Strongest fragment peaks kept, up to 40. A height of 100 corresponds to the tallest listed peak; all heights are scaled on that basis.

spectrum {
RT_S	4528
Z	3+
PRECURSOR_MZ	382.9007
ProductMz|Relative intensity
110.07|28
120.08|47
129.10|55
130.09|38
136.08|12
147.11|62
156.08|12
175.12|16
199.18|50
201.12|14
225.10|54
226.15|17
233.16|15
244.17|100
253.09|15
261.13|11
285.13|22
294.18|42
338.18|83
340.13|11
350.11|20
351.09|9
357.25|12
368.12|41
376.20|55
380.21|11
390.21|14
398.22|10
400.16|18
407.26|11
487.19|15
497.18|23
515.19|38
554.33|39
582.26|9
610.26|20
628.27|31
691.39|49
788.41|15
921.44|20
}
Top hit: SHLPLELLPK, 99%
PTMs: none; Error: -0.5 ppm; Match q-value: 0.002; Neutral mass: 1145.680 Da; Order not shown by the fragments: S1-H2, P4-L7
Peak identities: 147.11 [y1+], 244.17 [y2+], 357.25 [y3+], 225.10 [b2+], 338.18 [b3+], 129.10 [y1-H2O+], 130.09 [y1-NH3+], 226.15 [y2-H2O+]

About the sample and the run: Sample conditions: organism: Cuerna striata; material: spermatostyles (pooled from several males); extract: SDS-PAGE gel slice, in-gel tryptic digest; fraction: gel slice 4. The protease here was trypsin. Data acquired on Orbitrap Fusion Lumos.